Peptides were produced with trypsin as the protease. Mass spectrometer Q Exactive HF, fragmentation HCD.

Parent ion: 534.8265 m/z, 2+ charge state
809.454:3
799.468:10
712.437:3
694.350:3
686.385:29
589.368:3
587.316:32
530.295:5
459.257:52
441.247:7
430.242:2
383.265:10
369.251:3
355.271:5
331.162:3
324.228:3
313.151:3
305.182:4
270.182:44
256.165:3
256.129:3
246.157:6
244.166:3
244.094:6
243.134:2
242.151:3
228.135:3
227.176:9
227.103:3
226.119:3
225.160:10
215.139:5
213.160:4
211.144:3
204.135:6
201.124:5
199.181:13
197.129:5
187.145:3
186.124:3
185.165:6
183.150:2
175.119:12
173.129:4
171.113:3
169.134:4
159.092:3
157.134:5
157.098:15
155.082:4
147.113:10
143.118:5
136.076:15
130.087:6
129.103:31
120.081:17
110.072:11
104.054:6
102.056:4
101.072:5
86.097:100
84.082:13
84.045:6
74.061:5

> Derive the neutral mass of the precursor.
1067.638 Da, i.e. (m/z − 1.00728) × 2.

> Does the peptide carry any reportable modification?
No modifications to list.

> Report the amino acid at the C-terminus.
That is lysine (K).

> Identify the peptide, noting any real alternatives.
- GVLLVGAPGTGK: very strong, 99%

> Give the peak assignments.
immonium L/I	86.097
y5	459.257
b3	270.182
y7	587.316
a2	129.103
y8	686.385
b2	157.098
LL-CO internal	199.181
immonium K-NH3	84.082
y9	799.468
y1	147.113
b4	383.265
LL internal	227.176
y5-H2O	441.247
VL-CO internal	185.165
y2	204.135
y1-NH3	130.087
y6	530.295
a4	355.271
immonium T	74.061
VL internal	213.160
PG internal	155.082
y3	305.182
GAP internal	226.119
PGT internal	256.129
y2-H2O	186.124
PGTG internal	313.151
VGA internal	228.135

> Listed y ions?
y1, y2, y3, y5, y6, y7, y8 and y9.

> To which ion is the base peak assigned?
That's immonium L/I at m/z 86.097, in other words the immonium ion of leucine or isoleucine.